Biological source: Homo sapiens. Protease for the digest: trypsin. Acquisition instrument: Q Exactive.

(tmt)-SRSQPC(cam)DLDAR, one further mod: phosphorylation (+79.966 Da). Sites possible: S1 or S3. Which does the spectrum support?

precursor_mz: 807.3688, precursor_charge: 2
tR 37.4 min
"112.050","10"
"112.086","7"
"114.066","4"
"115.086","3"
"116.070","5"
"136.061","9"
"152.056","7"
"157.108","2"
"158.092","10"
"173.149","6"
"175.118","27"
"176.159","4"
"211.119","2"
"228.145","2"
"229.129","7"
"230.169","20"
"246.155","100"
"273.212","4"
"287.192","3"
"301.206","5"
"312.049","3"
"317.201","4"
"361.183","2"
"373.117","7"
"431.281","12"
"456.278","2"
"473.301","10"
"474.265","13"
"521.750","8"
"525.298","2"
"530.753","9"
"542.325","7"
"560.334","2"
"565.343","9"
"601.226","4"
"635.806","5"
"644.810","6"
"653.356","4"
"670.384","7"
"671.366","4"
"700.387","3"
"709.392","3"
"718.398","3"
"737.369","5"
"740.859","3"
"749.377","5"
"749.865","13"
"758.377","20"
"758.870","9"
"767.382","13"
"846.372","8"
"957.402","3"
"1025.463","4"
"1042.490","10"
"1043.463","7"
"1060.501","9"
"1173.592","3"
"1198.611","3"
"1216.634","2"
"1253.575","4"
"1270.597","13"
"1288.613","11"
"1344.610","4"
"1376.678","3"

Assigned site S3: (tmt)-SRS(ph)QPC(cam)DLDAR. Placement on S3 fits b1+ at 317.201 and b2+ at 473.301; placement on S1 does not.

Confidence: 99%
Peak identities:
112.086  imm(R-NH3)
157.108  y1-H2O+
158.092  y1-NH3+
175.118  y1+
228.145  y2-H2O+
229.129  y2-NH3+
230.169  tag ion
246.155  y2+
317.201  b1+
361.183  y3+
373.117  PC(cam)D internal
456.278  b2-NH3+
473.301  b2+
474.265  y4+
521.750  b7-H3PO4++
542.325  b3-H3PO4+
601.226  PC(cam)DLD internal
635.806  b9-H3PO4++
670.384  b4-H3PO4+
758.377  p-H3PO4++
846.372  y7+
957.402  y8-NH3+
1042.490  b7-H3PO4+
1043.463  y9-H3PO4+
1270.597  b9-H3PO4+